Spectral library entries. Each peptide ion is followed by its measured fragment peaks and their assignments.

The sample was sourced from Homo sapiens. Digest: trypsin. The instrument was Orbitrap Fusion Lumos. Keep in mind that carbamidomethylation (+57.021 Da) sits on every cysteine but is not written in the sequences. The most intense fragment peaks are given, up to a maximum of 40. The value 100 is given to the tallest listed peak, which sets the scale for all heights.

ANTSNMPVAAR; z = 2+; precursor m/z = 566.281
```text
110.07 | 6
129.10 | 35
130.09 | 11
136.07 | 20
141.06 | 7
147.11 | 21
169.06 | 8 <b2-NH3>
175.12 | 11 <y1>
186.09 | 23 <b2>
228.13 | 6
253.16 | 17
257.16 | 8 <y5^2>
258.14 | 11
270.19 | 9
287.13 | 9 <b3>
317.19 | 12 <y3>
466.31 | 11
480.25 | 9
480.59 | 8
513.31 | 100 <y5>
557.31 | 17
644.35 | 28 <y6>
664.32 | 7
665.33 | 10
692.41 | 19
693.41 | 30
719.88 | 16
758.40 | 40 <y7>
828.47 | 8
845.43 | 46 <y8>
855.47 | 8
856.47 | 27
861.45 | 12
874.45 | 13
889.44 | 10
905.44 | 12
946.47 | 35 <y9>
956.53 | 8
984.53 | 22
1002.54 | 7
```
Match confidence: near certain, 99%